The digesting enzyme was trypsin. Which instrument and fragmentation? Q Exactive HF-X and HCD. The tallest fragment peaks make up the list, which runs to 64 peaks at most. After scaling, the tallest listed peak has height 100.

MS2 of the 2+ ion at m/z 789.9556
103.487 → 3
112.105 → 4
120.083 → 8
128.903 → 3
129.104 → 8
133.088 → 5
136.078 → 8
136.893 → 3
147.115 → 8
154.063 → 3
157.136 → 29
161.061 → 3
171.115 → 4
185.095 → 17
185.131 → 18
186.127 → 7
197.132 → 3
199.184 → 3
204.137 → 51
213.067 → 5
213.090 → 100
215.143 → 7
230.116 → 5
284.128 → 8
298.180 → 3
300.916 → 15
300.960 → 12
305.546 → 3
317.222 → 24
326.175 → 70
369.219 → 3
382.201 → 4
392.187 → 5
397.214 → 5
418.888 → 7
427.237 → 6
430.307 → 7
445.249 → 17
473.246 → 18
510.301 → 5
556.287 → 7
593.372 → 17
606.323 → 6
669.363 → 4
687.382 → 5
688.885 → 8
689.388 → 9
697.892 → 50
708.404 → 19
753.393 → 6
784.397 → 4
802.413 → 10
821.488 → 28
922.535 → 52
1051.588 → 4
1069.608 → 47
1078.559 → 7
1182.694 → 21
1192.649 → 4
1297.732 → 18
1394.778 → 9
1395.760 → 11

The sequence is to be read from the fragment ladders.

The precursor appears at m/z 789.9556 with charge 2+; its neutral mass is 1577.897 Da.

y-ion ladder, read starting at the C-terminus, from H2O plus a proton (19.018):
y1 147.115: +128.097 = K
y2 204.137: +57.022 = G
y3 317.222: +113.085 = L/I
y4 430.307: +113.085 = L/I
y5 593.372: +163.065 = Y
y6 708.404: +115.032 = D
y7 821.488: +113.084 = L/I
y8 922.535: +101.047 = T
y9 1069.608: +147.073 = F
y10 1182.694: +113.086 = L/I
y11 1297.732: +115.038 = D
y12 1394.778: +97.046 = P
The whole peptide (MH+) lies 184.13 above the last y ion, matching possibly A + L/I (order not shown)

b series, reading in from the N-terminus, initial value a proton (1.007):
b2 185.131: +184.124 = possibly A + L/I (order not shown)
b4 397.214: +212.083 = possibly D + P (order not shown)
b5 510.301: +113.087 = L/I

Combined: <gap 184.124>PDLFTLDYLLGK. These steps give only the mass of each gap. I and L are not distinguished.

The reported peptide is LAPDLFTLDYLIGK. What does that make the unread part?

Gap 184.124 -> LA (184.121)
The peptide's calculated mass is 1577.870 Da.

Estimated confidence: 0.99
Fragment ions: 120.083: immonium F; 129.104: y1-H2O+; 136.078: immonium Y; 147.115: y1+; 157.136: a2+; 171.115: internal-IG; 185.095: internal-PD-CO; 185.131: b2+; 186.127: y2-H2O+; 197.132: internal-TL-H2O; 204.137: y2+; 213.090: internal-PD; 215.143: internal-TL; 284.128: internal-APD; 317.222: y3+; 326.175: internal-PDL; 369.219: a4+; 392.187: internal-LDY; 397.214: b4+; 430.307: y4+; 473.246: internal-PDLF; 510.301: b5+; 593.372: y5+; 687.382: internal-PDLFTL; 688.885: y12-H2O++; 689.388: y12-H2O++ iso1; 697.892: y12++; 708.404: y6+; 821.488: y7+; 922.535: y8+; 1051.588: y9-H2O+; 1069.608: y9+; 1182.694: y10+; 1297.732: y11+; 1394.778: y12+